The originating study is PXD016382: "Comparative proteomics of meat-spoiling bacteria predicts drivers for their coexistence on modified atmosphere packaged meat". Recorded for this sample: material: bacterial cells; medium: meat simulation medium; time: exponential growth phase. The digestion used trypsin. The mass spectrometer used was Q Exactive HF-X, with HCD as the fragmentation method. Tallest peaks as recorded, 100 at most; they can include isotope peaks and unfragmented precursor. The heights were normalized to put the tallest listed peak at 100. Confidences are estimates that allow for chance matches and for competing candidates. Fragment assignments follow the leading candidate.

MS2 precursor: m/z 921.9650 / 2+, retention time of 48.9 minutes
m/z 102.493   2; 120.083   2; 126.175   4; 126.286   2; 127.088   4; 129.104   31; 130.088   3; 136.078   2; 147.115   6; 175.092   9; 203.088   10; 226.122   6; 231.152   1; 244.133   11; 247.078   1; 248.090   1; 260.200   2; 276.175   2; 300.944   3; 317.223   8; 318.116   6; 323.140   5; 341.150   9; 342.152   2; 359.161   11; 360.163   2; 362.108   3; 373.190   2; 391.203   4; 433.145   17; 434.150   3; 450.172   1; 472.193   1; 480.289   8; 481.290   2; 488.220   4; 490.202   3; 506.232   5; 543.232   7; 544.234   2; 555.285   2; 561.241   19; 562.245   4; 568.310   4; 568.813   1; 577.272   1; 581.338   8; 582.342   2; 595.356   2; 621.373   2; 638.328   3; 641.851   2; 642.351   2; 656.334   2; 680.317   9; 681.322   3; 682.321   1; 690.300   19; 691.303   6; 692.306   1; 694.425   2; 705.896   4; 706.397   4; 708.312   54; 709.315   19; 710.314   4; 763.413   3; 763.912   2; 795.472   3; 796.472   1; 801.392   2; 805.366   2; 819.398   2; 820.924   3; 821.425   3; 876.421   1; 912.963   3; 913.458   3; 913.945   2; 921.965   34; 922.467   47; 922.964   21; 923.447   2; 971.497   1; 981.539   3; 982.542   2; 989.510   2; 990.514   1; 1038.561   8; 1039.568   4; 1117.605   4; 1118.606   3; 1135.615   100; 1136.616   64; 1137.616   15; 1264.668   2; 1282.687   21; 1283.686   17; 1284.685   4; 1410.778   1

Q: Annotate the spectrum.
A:
immonium F: 120.083
y1-H2O: 129.104
y1-NH3: 130.088
immonium Y: 136.078
y1: 147.115
a2: 175.092
b2: 203.088
DK internal: 244.133
MD internal: 247.078
y2: 260.200
KF internal: 276.175
y3: 317.223
b3: 318.116
PGGE internal: 341.150
PGGE internal 13C: 342.152
DDK internal: 359.161
DDK internal 13C: 360.163
MDD internal: 362.108
DKF internal: 391.203
b4: 433.145
b4 13C: 434.150
y4: 480.289
y4 13C: 481.290
MDDK internal: 490.202
DDKF internal: 506.232
b5-H2O: 543.232
b5-H2O 13C: 544.234
PGGETL internal: 555.285
b5: 561.241
b5 13C: 562.245
y11++: 568.310
y11++ 13C: 568.813
y5: 581.338
y5 13C: 582.342
y12++: 641.851
y12++ 13C: 642.351
a6: 680.317
a6 13C: 681.322
a6 13C2: 682.321
b6-H2O: 690.300
b6-H2O 13C: 691.303
b6-H2O 13C2: 692.306
y6: 694.425
y13++: 705.896
y13++ 13C: 706.397
b6: 708.312
b6 13C: 709.315
b6 13C2: 710.314
y14++: 763.413
y14++ 13C: 763.912
y7: 795.472
y7 13C: 796.472
b7: 805.366
y15++: 820.924
y15++ 13C: 821.425
prec-H2O++: 912.963
prec-H2O++ 13C: 913.458
prec++: 921.965
prec++ 13C: 922.467
prec++ 13C2: 922.964
y9: 981.539
y9 13C: 982.542
y10: 1038.561
y10 13C: 1039.568
y11-H2O: 1117.605
y11-H2O 13C: 1118.606
y11: 1135.615
y11 13C: 1136.616
y11 13C2: 1137.616
y12-H2O: 1264.668
y12: 1282.687
y12 13C: 1283.686
y12 13C2: 1284.685
y13: 1410.778

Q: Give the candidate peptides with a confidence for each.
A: AMDDKFPGGETLTYGLK (99%)

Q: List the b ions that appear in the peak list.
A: b2, b3, b4, b5, b6 and b7.

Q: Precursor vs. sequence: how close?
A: By calculation the m/z is 921.9508, which means an error of +15.5 ppm.

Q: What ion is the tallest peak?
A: mz=1135.615; ion=y11; description=the last 11 residues (PGGETLTYGLK), charge 1+